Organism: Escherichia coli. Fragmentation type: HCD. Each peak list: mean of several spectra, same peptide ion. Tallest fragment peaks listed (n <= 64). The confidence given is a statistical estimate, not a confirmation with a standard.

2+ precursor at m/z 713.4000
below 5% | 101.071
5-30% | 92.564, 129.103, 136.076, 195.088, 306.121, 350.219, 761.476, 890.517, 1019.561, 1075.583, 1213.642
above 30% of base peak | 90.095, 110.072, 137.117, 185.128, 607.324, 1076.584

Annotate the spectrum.
y1 185.128
y7 761.476
y8 890.517
y9 1019.561
y10 1076.584
y11 1213.642
y11(2+) 607.324
b3 350.219
internal HG 195.088
imm Q 101.071
imm H 110.072

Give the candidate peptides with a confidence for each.
1. LVHGEEGLQAAK[Label:13C(6)15N(2)]R[Label:13C(6)15N(4)] | 99%

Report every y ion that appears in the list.
y1, y7, y8, y9, y10 and y11.

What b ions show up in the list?
b3.

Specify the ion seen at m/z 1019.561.
The annotation at m/z 1019.561 is y9, which stands for the last 9 residues (EEGLQAAKR), charge 1+.

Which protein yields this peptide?
Tyrosine--tRNA ligase (tyrS, P0AGJ9), residues 310 to 322.